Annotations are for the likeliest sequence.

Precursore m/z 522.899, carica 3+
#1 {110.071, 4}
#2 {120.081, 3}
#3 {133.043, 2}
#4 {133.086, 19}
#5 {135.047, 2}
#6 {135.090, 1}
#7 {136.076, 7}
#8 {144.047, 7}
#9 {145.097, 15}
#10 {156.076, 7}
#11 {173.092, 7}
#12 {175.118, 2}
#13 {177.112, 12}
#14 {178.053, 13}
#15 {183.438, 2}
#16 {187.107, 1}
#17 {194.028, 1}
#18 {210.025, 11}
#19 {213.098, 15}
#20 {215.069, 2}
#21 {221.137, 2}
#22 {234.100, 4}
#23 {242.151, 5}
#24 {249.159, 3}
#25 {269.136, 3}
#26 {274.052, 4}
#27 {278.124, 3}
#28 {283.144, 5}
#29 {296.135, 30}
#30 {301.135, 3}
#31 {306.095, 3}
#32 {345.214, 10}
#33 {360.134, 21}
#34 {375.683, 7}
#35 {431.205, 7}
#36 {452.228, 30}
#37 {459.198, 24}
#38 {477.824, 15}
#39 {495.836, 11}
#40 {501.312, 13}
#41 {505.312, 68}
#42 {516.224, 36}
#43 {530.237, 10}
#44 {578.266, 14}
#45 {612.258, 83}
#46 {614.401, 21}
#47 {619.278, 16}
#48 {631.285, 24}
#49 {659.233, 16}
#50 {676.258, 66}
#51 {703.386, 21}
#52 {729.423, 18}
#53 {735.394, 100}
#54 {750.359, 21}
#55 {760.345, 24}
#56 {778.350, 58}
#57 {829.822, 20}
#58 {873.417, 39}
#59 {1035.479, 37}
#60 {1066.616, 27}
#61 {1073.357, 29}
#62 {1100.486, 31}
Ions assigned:
y1: 156.076
y2: 213.098
y3: 360.134
y4: 459.198
y5: 516.224
y6: 676.258
b2: 173.092
b6: 631.285
b7: 778.350
y3-64: 296.135
y5-64: 452.228
y6-64: 612.258
b7-18: 760.345
b8-18: 873.417
a2: 145.097
a7: 750.359
imm H: 110.071
imm F: 120.081
imm C(cam): 133.043
imm Y: 136.076
Interpretation: TAGTHYFIC(cam)GVM(ox)GH
ID confidence: 0.99
PTMs: carbamidomethylation on C9 and oxidation on M12
Chemical formula: C68H99N19O20S2
Monoisotopic mass: 1565.6755 Da
Share of listed intensity explained: 46%
Backbone bonds with an ion: 9 of 13
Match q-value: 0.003
Precursor neutral mass: 1565.675 Da

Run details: Digest: trypsin. Source instrument: Q Exactive.